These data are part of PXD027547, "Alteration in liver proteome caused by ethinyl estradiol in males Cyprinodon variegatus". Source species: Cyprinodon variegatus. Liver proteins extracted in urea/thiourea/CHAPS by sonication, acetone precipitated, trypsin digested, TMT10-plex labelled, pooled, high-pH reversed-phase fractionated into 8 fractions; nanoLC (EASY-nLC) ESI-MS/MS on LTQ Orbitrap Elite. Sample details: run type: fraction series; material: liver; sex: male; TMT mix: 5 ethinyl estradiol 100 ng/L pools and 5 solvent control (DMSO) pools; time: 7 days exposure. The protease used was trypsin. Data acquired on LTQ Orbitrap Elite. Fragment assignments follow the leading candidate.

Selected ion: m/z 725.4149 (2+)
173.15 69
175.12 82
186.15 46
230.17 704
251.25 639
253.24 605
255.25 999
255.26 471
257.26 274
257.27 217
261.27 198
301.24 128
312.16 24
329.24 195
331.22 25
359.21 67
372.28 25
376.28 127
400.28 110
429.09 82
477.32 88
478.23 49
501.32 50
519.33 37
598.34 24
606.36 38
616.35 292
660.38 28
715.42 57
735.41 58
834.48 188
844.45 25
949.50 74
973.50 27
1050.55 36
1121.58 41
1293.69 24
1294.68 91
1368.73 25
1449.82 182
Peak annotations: 376.28 -> y1, 477.32 -> y2, 606.36 -> y3, 735.41 -> y4, 834.48 -> y5, 949.50 -> y6, 1050.55 -> y7, 1121.58 -> y8, 329.24 -> b1, 400.28 -> b2, 501.32 -> b3, 616.35 -> b4, 715.42 -> b5, 844.45 -> b6, 973.50 -> b7, 598.34 -> b4-H2O, 301.24 -> a1, 372.28 -> a2, 1449.82 -> precursor, 230.17 -> intact tag
Shortlist:
- (tmt)-VATN(deam)VEETK(tmt), probability 99%
Monoisotopic mass: 1448.8128 Da
Precursor mass error: +1.7 ppm
Intensity explained: 38%
Bonds covered: 8 of 8
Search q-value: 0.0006
Protein match: Apolipoprotein A-Ib (A0A3Q2D4Y7)
Protein positions: 172-180
Taxon: Cyprinodon variegatus
Measured neutral mass: 1448.815 Da
Order not shown by the fragments: none